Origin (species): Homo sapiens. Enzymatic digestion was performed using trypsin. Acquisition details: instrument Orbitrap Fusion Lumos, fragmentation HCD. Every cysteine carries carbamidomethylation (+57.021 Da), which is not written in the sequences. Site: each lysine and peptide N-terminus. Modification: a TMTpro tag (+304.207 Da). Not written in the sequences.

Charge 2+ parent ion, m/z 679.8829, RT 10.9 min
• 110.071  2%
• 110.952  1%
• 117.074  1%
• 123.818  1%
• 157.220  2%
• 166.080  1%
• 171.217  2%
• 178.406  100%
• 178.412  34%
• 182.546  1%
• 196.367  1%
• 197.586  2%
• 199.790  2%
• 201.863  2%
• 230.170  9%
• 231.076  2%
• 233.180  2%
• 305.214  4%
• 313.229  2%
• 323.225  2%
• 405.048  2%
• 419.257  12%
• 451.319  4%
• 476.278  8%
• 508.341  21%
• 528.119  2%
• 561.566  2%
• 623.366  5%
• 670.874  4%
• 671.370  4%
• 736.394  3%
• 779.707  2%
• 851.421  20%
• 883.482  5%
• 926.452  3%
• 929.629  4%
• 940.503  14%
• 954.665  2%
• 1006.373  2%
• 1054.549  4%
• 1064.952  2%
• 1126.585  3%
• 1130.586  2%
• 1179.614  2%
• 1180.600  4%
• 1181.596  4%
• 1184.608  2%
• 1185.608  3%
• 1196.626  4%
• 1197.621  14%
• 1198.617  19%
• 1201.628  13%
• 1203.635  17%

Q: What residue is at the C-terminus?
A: Lysine, written K.

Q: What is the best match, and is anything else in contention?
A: {"NGPYDGK": 0.98}

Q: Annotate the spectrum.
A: y2 (508.34); b5 (851.42); y6 (940.50); b1 (419.26); b2 (476.28); y5 (883.48); y3 (623.37); tag ion (305.21); p-NH3(2+) (671.37); p-H2O(2+) (670.87); y1 (451.32); b4 (736.39)